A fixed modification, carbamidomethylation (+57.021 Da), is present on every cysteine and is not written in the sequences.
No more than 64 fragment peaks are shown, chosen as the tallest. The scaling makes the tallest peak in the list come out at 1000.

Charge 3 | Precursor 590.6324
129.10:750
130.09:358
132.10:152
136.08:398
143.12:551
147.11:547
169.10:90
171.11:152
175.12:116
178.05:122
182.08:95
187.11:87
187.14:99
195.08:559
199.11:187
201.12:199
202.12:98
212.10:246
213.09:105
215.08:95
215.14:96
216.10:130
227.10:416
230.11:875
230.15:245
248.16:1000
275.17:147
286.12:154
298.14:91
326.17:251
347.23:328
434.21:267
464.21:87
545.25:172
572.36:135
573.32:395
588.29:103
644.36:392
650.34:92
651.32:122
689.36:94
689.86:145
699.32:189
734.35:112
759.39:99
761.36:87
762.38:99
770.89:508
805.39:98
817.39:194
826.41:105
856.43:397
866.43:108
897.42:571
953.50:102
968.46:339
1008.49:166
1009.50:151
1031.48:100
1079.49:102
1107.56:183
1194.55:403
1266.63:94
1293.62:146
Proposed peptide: TQYNRPGPPDAPEVTK
ID confidence: almost certain, 99%
PTMs: none
Calculated mass: 1768.8744 Da
Mass error: +0.5 ppm
Bonds covered: 11 of 15
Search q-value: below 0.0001
Precursor neutral mass: 1768.875 Da
Identified fragments: 129.10 = y1-H2O; 130.09 = y1-NH3; 136.08 = imm. Y; 147.11 = y1; 169.10 = int. AP; 199.11 = int. PE-CO; 201.12 = int. VT; 202.12 = a2; 212.10 = b2-H2O; 213.09 = b2-NH3; 227.10 = int. PE; 230.11 = b2; 230.15 = y2-H2O; 248.16 = y2; 298.14 = int. APE; 326.17 = int. PEV; 347.23 = y3; 434.21 = int. YNR; 464.21 = int. PGPPD; 573.32 = y5; 644.36 = y6; 689.36 = y13^2+; 689.86 = y13^2+ isotope; 759.39 = y7; 762.38 = y14-NH3^2+; 770.89 = y14^2+; 817.39 = b7; 826.41 = y15-NH3^2+; 856.43 = y8; 897.42 = b8-NH3; 953.50 = y9; 1107.56 = y11

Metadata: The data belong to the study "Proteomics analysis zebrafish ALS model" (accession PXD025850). Origin (species): Danio rerio. Sample details: material: whole larvae; time: 6 days post fertilization. Protease: trypsin. MS/MS acquired on Q Exactive.